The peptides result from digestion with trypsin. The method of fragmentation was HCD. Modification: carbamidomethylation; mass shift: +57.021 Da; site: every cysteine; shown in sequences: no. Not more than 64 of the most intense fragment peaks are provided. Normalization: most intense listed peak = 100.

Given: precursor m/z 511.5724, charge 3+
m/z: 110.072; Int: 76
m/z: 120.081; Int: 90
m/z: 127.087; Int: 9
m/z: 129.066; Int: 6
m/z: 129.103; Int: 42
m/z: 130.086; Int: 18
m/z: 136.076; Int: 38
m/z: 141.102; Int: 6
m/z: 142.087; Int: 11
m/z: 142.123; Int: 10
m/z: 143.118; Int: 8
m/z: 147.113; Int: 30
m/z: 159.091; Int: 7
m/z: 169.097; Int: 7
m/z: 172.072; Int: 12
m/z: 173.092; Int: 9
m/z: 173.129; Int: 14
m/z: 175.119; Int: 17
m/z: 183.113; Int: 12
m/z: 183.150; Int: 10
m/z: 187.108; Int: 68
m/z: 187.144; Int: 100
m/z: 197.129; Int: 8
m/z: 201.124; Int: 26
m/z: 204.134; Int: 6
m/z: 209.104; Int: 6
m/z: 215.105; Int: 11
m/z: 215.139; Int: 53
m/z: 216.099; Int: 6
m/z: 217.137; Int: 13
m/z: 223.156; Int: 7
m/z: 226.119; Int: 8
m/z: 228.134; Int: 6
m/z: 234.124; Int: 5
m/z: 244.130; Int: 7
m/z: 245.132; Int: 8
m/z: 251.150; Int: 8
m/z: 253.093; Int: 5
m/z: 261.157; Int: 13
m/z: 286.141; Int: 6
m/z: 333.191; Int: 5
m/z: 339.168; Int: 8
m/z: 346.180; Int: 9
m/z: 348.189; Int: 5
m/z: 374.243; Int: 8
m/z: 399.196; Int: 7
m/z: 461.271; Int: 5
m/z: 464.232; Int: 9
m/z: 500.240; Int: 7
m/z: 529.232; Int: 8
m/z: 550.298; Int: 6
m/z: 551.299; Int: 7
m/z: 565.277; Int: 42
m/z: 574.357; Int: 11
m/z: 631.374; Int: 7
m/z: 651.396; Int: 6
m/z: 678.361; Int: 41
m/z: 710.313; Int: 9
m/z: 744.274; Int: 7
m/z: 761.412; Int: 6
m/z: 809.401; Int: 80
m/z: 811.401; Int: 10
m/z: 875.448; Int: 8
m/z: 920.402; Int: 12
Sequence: LTNFHAMSMTHDK
ID confidence: 99%
Alternatives: nothing close
Modifications: none
Elemental formula: C65H101N19O20S2
Error: +2.7 ppm
Bonds covered: 6 of 12
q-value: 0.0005
Observed mass: 1531.695 Da
Termini: one end was not made by the enzyme
Annotated peaks:
110.07 imm. H
120.08 imm. F
129.10 y1-H2O
130.09 y1-NH3
147.11 y1
187.14 a2
197.13 b2-H2O
215.14 b2
244.13 y2-H2O
399.20 y3
529.23 y9²⁺
710.31 y12²⁺
920.40 y8